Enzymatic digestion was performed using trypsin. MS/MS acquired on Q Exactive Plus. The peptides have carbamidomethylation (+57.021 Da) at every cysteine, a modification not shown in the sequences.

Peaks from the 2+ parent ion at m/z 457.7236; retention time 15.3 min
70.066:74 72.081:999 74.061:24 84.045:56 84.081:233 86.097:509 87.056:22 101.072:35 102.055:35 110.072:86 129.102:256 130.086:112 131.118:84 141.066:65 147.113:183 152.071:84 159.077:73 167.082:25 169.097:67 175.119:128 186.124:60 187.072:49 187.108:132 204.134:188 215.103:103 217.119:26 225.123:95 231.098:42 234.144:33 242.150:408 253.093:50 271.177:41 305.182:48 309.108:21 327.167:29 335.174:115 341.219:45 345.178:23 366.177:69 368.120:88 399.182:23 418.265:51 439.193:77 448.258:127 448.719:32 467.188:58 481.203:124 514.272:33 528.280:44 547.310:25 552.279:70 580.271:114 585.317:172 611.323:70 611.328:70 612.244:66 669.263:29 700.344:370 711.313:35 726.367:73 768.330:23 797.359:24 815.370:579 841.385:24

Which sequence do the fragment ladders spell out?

Converting the precursor at m/z 457.7236 (2+) to neutral mass gives 913.433 Da.

y-ion series, C-terminus onward, starting at 19.018 (water plus a proton):
y1 147.113: +128.095 = K
y2 204.134: +57.021 = G
y3 335.174: +131.040 = M
y4 448.258: +113.084 = L/I
y5 585.317: +137.059 = H
y6 700.344: +115.027 = D
y7 815.370: +115.026 = D
Going from the last y ion to the whole peptide (MH+): 99.07 = V

b ions, from the N-terminus, starting at a proton (1.007):
b2 215.103: +214.096 = a gap that could be D + V
b4 467.188: +252.085 = a gap that could be D + H
b5 580.271: +113.083 = L/I
b6 711.313: +131.042 = M
b7 768.330: +57.017 = G
Last b ion to whole peptide (MH+, less water): 128.10 = K

The sequence assigned to this spectrum is VDDHLMGK, and its computed mass is 913.433 Da. The mass differences alone cannot distinguish L from I.

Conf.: high, 99%
Interpreted peaks:
- 147.113: y1
- 204.134: y2
- 335.174: y3
- 448.258: y4
- 585.317: y5
- 700.344: y6
- 815.370: y7
- 215.103: b2
- 467.188: b4
- 580.271: b5
- 711.313: b6
- 768.330: b7
- 129.102: y1-H2O
- 130.086: y1-NH3
- 186.124: y2-H2O
- 797.359: y7-H2O
- 399.182: y7-H2O^2
- 187.108: a2
- 439.193: a4
- 552.279: a5
- 448.719: precursor-H2O^2
- 253.093: internal-DH
- 366.177: internal-DHL
- 368.120: internal-DDH
- 481.203: internal-DDHL
- 72.081: imm. V
- 84.081: imm. K-NH3
- 86.097: imm. L/I
- 110.072: imm. H